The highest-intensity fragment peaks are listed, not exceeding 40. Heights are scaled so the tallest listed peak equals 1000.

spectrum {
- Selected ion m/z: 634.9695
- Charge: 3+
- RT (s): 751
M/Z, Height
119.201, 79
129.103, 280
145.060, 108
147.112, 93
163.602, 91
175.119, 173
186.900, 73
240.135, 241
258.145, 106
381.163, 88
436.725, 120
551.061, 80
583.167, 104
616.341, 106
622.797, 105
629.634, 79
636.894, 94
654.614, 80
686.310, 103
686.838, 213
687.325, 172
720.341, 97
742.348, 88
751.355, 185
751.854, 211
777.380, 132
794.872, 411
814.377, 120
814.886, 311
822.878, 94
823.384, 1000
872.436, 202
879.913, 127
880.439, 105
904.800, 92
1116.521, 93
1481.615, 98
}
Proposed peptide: GSLGSQ[Deamidated]GAKDEPEEELQK
Confidence: probable, 90%
Other possibilities: n/a
Modifications: deamidation on Q6
Theoretical neutral mass: 1901.8854 Da
Matched intensity: 62%
Bond coverage: 9 of 17
Organism: Homo sapiens
Order taken from the database: G1-S2, G7-A8, D10-E11, P12-Q17
What each peak is: y1-18 at 129.103, b2 at 145.060, y1 at 147.112, b3-18 at 240.135, b3 at 258.145, y7(2+) at 436.725, y10(2+) at 622.797, y12(2+) at 686.838, y13-18(2+) at 742.348, y13(2+) at 751.355, y13(2+) isotope at 751.854, y14(2+) at 794.872, y15-18(2+) at 814.377, y15(2+) at 823.384, y7 at 872.436, y16(2+) at 879.913, y9 at 1116.521

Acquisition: This sample is of Homo sapiens origin. Recorded for this sample: material: cell lysate affinity pull-down. The proteins had been digested by trypsin. Spectra were recorded on Q Exactive Plus using HCD fragmentation.